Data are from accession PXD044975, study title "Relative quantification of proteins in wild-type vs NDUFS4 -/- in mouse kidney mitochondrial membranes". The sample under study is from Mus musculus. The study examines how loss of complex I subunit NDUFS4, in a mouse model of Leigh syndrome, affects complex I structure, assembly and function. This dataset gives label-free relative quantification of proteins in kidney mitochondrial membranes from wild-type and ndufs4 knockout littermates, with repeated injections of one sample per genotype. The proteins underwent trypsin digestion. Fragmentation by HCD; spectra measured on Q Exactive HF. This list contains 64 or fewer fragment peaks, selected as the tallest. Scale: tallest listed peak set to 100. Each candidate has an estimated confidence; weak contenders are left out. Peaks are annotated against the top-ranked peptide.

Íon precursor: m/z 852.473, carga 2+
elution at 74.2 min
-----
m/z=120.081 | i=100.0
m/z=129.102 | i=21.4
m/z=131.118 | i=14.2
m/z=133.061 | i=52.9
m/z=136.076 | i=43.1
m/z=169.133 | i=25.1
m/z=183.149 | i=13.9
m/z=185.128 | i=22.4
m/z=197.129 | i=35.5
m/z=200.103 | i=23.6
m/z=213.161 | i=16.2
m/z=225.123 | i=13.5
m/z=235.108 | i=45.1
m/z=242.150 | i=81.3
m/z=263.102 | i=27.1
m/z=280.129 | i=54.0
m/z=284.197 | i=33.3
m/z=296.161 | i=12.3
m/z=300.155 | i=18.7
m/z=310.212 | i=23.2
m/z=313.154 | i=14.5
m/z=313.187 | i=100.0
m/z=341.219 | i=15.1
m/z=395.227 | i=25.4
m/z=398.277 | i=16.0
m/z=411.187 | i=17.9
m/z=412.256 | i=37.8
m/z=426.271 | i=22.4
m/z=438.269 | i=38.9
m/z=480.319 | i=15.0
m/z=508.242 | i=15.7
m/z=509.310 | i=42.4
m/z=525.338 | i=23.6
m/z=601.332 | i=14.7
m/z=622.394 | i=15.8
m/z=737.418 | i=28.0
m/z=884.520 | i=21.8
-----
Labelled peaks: {"133.061": "y1", "280.129": "y2", "508.242": "y4", "242.150": "b2", "313.187": "b3", "426.271": "b4", "525.338": "b5", "884.520": "b8", "263.102": "y2-NH3", "225.123": "b2-NH3", "296.161": "b3-NH3", "398.277": "a4", "169.133": "int. PV-CO", "185.128": "int. AL", "197.129": "int. PV", "200.103": "int. QA", "213.161": "int. LV", "284.197": "int. ALV", "300.155": "int. ALD", "310.212": "int. PVL", "341.219": "int. VLQ", "412.256": "int. QALV", "438.269": "int. PVLQ", "509.310": "int. PVLQA", "622.394": "int. PVLQAL", "120.081": "F immonium", "136.076": "Y immonium"}
Best match: LQALVYPVLQALDFN (firm, 99%)
Modified residues: none | Chemical formula: C81H126N18O22 | Monoisotopic mass: 1702.9294 Da | Share of listed intensity explained: 82% | Bond coverage: 8 of 14 | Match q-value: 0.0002 | From protein: Neutral cholesterol ester hydrolase 1 (Nceh1, Q8BLF1) | Species: Mus musculus | Neutral mass: 1702.931 Da | Cleavage: one end was not made by the enzyme